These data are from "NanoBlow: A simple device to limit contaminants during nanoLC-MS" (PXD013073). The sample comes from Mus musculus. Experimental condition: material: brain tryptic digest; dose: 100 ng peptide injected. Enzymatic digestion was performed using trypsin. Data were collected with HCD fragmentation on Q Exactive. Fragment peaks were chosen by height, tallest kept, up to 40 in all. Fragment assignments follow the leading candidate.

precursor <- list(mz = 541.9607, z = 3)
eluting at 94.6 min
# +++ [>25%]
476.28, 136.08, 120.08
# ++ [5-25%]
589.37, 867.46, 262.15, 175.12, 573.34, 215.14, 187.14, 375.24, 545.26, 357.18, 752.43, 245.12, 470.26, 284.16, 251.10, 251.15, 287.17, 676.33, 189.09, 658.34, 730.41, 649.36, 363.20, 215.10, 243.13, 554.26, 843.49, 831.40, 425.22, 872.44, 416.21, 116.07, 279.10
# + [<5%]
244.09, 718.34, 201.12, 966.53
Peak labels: y1 175.12, y2 262.15, y3 375.24, y4 476.28, y5 589.37, y6 752.43, y7 867.46, y8 966.53, b2 189.09, b4 416.21, b5 545.26, b6 658.34, b8 872.44, y2-NH3 245.12, b3-H2O 284.16, int. TL-CO 187.14, int. IS 201.12, int. VD 215.10, int. TL 215.14, int. EL 243.13, int. NE 244.09, int. DY-CO 251.10, int. DY 279.10, int. LNE 357.18, int. LNEL 470.26, Y immonium 136.08
Ranking:
* STLNELVDYITISR 0.99
Modifications: none
Mass error: +5.4 ppm
Matched intensity: 75%
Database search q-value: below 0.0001
Protein: Serine/threonine-protein phosphatase 2A 56 kDa regulatory subunit epsilon isoform (Ppp2r5e, Q61151)